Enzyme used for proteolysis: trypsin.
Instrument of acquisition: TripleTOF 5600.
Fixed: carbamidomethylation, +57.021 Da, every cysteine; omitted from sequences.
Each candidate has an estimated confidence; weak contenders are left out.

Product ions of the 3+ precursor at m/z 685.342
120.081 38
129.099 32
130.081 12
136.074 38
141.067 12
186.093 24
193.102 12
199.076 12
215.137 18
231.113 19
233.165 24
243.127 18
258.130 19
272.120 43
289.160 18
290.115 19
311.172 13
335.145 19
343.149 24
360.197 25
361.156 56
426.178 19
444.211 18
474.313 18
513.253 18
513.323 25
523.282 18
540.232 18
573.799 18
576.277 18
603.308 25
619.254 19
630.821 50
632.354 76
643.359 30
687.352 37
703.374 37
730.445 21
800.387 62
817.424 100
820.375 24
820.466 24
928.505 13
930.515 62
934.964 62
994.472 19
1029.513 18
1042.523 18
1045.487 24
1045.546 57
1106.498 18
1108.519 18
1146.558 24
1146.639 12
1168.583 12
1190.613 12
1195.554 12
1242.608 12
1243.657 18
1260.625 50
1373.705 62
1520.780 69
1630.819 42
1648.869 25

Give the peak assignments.
y2 289.16, y6 632.35, y7 703.37, y8 817.42, y9 930.52, y10 1045.55, y10^2 523.28, y11^2 573.80, y12 1260.63, y12^2 630.82, y13 1373.71, y13^2 687.35, y14 1520.78, y15 1648.87, y17^2 934.96, y8-NH3 800.39, y12-H2O 1242.61, y15-H2O 1630.82, b10-H2O 1106.50, int INTD 444.21, immonium F 120.08, immonium Y 136.07

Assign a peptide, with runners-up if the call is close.
ANGYQFINTDLNAGTGKNR
Estimated confidence: 99%

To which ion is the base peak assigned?
m/z 817.424: y8, the last 8 residues (NAGTGKNR), charge 1+.